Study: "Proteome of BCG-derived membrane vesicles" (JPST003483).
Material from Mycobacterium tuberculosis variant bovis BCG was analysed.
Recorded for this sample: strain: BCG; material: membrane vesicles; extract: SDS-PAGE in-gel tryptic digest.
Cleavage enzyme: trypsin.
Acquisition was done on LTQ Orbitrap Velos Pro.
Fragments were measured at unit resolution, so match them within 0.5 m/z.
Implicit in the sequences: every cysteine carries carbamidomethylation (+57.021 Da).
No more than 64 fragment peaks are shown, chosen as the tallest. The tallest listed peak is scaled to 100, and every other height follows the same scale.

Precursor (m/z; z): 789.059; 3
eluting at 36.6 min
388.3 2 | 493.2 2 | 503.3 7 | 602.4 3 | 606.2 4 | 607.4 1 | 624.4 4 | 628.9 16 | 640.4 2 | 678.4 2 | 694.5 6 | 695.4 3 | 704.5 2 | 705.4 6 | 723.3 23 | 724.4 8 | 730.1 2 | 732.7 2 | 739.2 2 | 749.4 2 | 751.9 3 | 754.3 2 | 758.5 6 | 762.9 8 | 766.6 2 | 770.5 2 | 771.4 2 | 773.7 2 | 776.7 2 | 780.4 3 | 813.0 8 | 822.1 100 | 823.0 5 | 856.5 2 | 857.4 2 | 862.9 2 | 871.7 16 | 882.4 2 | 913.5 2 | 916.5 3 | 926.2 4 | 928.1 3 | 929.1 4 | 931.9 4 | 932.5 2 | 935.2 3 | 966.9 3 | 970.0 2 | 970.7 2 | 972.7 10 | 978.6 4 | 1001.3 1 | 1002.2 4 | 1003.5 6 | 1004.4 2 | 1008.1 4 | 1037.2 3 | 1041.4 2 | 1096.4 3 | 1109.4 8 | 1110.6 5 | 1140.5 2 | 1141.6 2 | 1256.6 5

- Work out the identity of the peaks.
  503.3 = y4, 602.4 = y5, 916.5 = y8, 1003.5 = y9, 1256.6 = y12, 628.9 = y12++, 694.5 = y13++, 822.1 = y16++, 871.7 = y17++, 928.1 = y18++, 1037.2 = y20++, 624.4 = b5, 723.3 = b6, 978.6 = b9, 1109.4 = b10, 606.2 = b5-H2O, 705.4 = b6-H2O, 607.4 = b5-H2O isotope, 724.4 = b6 isotope, 1004.4 = y9 isotope, 1110.6 = b10 isotope

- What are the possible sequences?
  EYAFLVPSAMPGVSEGQVDNVR (very high, 99%)